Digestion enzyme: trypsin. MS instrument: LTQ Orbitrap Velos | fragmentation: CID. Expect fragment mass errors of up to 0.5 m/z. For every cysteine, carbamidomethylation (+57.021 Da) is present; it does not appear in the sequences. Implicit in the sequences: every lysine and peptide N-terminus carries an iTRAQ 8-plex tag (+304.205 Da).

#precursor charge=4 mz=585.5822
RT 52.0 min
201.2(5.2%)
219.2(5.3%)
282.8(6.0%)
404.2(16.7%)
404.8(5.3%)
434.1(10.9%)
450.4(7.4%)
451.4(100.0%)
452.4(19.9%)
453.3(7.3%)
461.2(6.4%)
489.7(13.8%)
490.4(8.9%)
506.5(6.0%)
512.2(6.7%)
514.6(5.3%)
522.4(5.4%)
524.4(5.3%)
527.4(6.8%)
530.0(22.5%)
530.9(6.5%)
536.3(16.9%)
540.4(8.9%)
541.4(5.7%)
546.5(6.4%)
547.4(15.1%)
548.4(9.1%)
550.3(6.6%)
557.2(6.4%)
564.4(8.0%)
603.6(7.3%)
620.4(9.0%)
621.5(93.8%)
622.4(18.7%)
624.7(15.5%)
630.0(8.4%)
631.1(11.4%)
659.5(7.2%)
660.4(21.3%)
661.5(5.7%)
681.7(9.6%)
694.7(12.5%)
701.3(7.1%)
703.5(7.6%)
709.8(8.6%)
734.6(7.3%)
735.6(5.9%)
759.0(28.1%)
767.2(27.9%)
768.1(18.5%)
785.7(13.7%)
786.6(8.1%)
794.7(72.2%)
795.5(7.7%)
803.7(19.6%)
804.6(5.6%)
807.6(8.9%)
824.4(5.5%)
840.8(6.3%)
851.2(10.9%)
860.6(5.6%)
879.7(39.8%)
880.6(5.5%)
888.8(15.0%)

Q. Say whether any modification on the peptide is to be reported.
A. Yes. Modification list: oxidation on M4.

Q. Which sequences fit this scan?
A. ELLM[+15.9949]NGTSPAAEAIGLK [0.99]

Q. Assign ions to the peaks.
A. 451.4: y1, 621.5: y3, 794.7: b13-H2O²⁺, 879.7: b15-H2O²⁺, 759.0: b12-H2O²⁺, 767.2: y13²⁺, 530.0: y8-H2O²⁺, 660.4: b3, 452.4: y1+i, 803.7: b13²⁺, 622.4: y3+i, 547.4: b2, 631.1: y10²⁺, 681.7: y11²⁺, 807.6: b4, 709.8: y12²⁺, 564.4: y2, 703.5: b11²⁺, 734.6: y4, 546.5: y2-H2O, 282.8: y2²⁺, 661.5: b3+i

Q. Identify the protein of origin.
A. Double-stranded RNA-binding protein Staufen homolog 2 (Stau2, Q68SB1, Rattus norvegicus), residues 468 to 484; the same sequence is also encoded elsewhere (other genes: 2).